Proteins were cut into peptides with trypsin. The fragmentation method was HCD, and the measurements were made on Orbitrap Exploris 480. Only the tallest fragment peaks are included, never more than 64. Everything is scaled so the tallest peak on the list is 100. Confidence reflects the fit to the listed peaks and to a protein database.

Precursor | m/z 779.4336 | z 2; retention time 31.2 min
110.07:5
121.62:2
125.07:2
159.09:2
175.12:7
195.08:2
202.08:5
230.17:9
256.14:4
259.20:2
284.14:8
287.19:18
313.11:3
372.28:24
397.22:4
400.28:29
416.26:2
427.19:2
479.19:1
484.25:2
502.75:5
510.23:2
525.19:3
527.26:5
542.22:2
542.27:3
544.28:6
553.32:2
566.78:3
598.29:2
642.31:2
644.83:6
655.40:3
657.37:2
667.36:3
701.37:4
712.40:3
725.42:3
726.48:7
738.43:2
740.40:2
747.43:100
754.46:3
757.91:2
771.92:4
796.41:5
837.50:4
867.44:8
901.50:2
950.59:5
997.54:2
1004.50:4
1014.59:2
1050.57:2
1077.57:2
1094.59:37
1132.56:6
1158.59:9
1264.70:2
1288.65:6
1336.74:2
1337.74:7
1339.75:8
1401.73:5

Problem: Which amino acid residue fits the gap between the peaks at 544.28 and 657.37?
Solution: The two peaks differ by 113.09; this matches leucine or isoleucine (L/I), residue mass 113.08.

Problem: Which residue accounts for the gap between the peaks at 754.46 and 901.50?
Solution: The step is 147.04; methionine (M) with oxidation has residue mass 147.04 and matches it.

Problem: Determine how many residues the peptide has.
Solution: The peptide is 13 residues long.

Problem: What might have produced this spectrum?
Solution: [TMT6plex]-GIPGTVM[Oxidation]LPGTNR
Estimated probability: 99%
Other possibilities: none found

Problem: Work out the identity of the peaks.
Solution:
* 175.12 = y1
* 230.17 = whole tag
* 259.20 = a1
* 287.19 = b1
* 372.28 = a2
* 400.28 = b2
* 527.26 = y5-17
* 544.28 = y5
* 655.40 = b5
* 657.37 = y6
* 726.48 = a6
* 740.40 = y7-64
* 747.43 = p-64^2
* 754.46 = b6
* 837.50 = b7-64
* 901.50 = b7
* 950.59 = b8-64
* 997.54 = y10-64
* 1014.59 = b8
* 1094.59 = y11-64
* 1158.59 = y11

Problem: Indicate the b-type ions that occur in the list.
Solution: b1, b2, b5, b6, b7 and b8.